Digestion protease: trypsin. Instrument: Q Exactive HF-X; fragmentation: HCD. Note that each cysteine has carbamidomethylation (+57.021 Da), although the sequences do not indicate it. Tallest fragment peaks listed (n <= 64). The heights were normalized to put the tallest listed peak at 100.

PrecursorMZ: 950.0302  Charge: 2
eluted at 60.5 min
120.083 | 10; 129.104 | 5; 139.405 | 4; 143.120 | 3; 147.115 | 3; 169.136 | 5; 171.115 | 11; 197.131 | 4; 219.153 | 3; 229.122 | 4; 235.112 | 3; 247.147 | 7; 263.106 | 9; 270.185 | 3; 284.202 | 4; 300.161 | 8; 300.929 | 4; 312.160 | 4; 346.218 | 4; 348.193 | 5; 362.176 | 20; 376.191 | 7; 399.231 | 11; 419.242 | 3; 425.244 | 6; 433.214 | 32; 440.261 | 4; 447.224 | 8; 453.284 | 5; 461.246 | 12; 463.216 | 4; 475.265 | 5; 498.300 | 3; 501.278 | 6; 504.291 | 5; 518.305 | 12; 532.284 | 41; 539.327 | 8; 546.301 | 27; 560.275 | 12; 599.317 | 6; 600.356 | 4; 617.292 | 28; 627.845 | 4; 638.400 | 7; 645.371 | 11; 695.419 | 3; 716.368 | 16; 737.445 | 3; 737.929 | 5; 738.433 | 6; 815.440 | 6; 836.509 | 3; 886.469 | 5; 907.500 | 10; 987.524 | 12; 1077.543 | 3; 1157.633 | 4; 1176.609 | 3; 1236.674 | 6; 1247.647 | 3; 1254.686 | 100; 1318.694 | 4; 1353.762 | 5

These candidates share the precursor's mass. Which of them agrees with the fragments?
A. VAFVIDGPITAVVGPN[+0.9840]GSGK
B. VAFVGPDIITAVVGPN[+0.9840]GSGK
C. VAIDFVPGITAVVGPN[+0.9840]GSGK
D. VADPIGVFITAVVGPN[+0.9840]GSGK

Candidate C, VAIDFVPGITAVVGPN[+0.9840]GSGK. For the b and y ions, the match counts are 14 for A, 10 for B, 17 for C and 11 for D.

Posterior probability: 0.98
Peak labels: 120.08 -> Imm-F; 129.10 -> y1-H2O+; 143.12 -> a2+; 147.12 -> y1+; 169.14 -> int(VP-CO); 171.12 -> b2+; 197.13 -> int(VP); 219.15 -> int(FV-CO); 229.12 -> int(ID); 235.11 -> int(DF-CO); 247.15 -> int(FV); 263.11 -> int(DF); 270.19 -> int(AVV); 284.20 -> b3+; 300.16 -> int(AID); 348.19 -> y4+; 362.18 -> int(DFV); 376.19 -> int(IDF); 399.23 -> b4+; 475.27 -> int(IDFV); 518.31 -> a5+; 539.33 -> int(PGITAV); 546.30 -> b5+; 560.28 -> y6+; 617.29 -> y7+; 627.85 -> y14++; 645.37 -> b6+; 716.37 -> y8+; 815.44 -> y9+; 886.47 -> y10+; 987.52 -> y11+; 1157.63 -> y13+; 1236.67 -> y14-H2O+; 1254.69 -> y14+; 1353.76 -> y15+